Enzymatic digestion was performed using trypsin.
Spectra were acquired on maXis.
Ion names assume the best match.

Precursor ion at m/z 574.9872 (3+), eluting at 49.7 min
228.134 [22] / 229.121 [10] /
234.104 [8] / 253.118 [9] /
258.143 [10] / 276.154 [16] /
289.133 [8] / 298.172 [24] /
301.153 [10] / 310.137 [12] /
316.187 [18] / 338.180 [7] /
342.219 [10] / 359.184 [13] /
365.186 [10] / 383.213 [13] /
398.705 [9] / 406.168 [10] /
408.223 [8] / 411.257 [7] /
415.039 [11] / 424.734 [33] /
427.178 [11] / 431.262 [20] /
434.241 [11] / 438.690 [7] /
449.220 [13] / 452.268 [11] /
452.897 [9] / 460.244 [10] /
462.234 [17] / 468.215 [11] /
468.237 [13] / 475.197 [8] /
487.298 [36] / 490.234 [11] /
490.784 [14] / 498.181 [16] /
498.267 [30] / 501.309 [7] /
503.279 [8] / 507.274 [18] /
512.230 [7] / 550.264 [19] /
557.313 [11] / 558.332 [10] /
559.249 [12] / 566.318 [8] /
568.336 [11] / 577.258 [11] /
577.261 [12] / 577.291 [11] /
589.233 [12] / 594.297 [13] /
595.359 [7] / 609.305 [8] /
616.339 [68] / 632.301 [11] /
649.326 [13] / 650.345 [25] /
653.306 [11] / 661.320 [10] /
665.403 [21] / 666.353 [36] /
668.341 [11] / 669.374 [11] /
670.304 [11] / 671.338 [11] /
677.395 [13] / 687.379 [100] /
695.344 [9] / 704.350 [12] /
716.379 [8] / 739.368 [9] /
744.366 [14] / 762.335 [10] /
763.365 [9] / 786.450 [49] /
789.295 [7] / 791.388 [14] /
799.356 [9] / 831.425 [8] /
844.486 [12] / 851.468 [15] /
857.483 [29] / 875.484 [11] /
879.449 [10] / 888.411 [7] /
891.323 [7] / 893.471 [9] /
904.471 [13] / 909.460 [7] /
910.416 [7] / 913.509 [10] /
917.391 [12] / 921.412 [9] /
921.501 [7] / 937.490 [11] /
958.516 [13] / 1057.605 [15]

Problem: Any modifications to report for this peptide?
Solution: The answer is no.

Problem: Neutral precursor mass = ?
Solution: 1721.940 Da, the result of (m/z minus 1.00728) times 3.

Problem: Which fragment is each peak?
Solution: 687.379 -> y_6, 616.339 -> y_5, 786.450 -> y_7, 487.298 -> y_4, 666.353 -> b_7, 498.267 -> b_5, 857.483 -> y_8, 1057.605 -> y_10, 958.516 -> y_9, 649.326 -> b_7-NH3, 669.374 -> y_6-H2O

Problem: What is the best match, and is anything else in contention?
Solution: VVGQNPAVTAVAEAIQR (prob. 0.99)

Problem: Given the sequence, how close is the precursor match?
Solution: Referenced to the computed m/z of 574.9881, the error is -1.5 ppm.